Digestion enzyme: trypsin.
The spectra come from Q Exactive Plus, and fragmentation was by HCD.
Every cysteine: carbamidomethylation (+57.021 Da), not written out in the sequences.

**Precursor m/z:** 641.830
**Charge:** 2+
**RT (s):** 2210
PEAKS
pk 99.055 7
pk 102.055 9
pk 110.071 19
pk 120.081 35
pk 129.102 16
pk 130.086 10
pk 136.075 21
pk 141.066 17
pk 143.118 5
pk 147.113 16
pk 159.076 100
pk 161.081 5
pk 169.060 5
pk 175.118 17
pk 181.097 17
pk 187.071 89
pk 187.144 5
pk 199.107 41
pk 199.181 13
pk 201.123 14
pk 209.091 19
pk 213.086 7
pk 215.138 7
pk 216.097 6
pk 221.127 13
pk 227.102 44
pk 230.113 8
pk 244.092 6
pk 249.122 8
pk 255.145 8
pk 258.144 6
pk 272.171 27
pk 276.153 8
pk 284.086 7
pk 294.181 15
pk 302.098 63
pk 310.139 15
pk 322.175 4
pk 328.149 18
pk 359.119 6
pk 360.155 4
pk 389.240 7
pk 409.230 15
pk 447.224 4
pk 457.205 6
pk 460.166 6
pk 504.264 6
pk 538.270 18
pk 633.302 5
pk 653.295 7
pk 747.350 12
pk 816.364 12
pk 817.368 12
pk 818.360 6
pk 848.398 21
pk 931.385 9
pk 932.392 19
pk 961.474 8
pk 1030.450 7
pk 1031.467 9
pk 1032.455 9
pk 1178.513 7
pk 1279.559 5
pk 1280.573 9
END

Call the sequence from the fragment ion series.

The precursor is at m/z 641.830, its charge is 2+, and its neutral mass is 1281.645 Da.

y-ion series, C-terminus onward, starting at 19.018 (water plus a proton):
y1 147.113: +128.095 = K
y2 276.153: +129.040 = E
y3 389.240: +113.087 = L/I
y4 504.264: +115.024 = D
y5 633.302: +129.038 = E
y6 747.350: +114.048 = N
y7 848.398: +101.048 = T
y8 961.474: +113.076 = L/I
Last y ion to MH+: 321.18 = a gap (residues unknown)

Beginning at a proton (1.007), read the b ions from the N-terminus:
b2 209.091: +208.084 = a gap (could be A + H, in either order)
b3 322.175: +113.084 = L/I

Reading, N- to C-terminus: <gap 208.084>LLTNEDLEK (unresolved stretches are given as masses). Read L as L or I.

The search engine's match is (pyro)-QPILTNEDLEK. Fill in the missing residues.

(pyro)-QP weighs 208.085, for the gap of 208.084.
Its calculated mass is 1281.645 Da, and the precursor gives 1281.645.

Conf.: very high
Fragment annotation: imm E = 102.055 | y1-H2O = 129.102 | y1-NH3 = 130.086 | y1 = 147.113 | a2 = 181.097 | b2 = 209.091 | y2-H2O = 258.144 | y2 = 276.153 | a3 = 294.181 | b3 = 322.175 | y3 = 389.240 | y4 = 504.264 | y5 = 633.302 | y6 = 747.350 | y7 = 848.398 | y8 = 961.474